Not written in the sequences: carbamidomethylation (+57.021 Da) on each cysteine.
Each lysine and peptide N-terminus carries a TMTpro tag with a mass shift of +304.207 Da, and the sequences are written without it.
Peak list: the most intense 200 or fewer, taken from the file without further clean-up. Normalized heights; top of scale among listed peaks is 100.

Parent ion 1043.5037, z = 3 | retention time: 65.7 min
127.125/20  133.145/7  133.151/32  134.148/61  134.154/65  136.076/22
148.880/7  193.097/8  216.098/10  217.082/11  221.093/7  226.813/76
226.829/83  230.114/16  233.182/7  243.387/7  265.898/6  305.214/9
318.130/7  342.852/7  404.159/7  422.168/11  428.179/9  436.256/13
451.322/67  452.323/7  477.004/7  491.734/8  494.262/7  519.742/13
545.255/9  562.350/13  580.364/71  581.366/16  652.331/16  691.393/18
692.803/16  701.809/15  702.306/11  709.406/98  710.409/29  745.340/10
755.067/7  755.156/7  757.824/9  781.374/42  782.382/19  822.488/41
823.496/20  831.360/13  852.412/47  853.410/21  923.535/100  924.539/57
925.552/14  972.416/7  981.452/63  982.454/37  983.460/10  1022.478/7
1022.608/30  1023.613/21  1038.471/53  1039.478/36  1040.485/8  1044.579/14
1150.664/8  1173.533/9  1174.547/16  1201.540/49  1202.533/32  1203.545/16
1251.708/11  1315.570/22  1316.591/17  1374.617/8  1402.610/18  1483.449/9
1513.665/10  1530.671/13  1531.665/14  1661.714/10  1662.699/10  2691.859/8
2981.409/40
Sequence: MSEEAEGYNSQMTESQVTLEEK
Reliability: 0.70
Close rivals: MSEEAEGYNSQMTDTQVTLEEK (0.15)
Neutral mass: 3127.489 Da
Ion assignments, assuming the first: {"451.322": "y1", "580.364": "y2", "709.406": "y3", "822.488": "y4", "923.535": "y5", "1022.608": "y6", "1150.664": "y7", "436.256": "b1", "652.331": "b3", "781.374": "b4", "852.412": "b5", "981.452": "b6", "1038.471": "b7", "1201.540": "b8", "1315.570": "b9", "1402.610": "b10", "1530.671": "b11", "1661.714": "b12", "562.350": "y2-H2O", "691.393": "y3-H2O", "1374.617": "a10", "193.097": "int(GY-CO)", "216.098": "int(SQ)", "217.082": "int(SE)", "221.093": "int(GY)", "318.130": "int(TES)", "422.168": "int(GYNS)", "136.076": "Y immonium", "305.214": "tag ion", "127.125": "reporter", "133.145": "reporter", "133.151": "reporter", "134.148": "reporter", "134.154": "reporter", "452.323": "y1 isotope", "581.366": "y2 isotope", "710.409": "y3 isotope", "782.382": "b4 isotope", "823.496": "y4 isotope", "853.410": "b5 isotope", "924.539": "y5 isotope", "982.454": "b6 isotope", "983.460": "b6 2nd isotope", "1023.613": "y6 isotope", "1039.478": "b7 isotope", "1040.485": "b7 2nd isotope", "1202.533": "b8 isotope", "1203.545": "b8 2nd isotope", "1531.665": "b11 isotope"}

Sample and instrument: Protease: trypsin. Instrument | Orbitrap Fusion Lumos.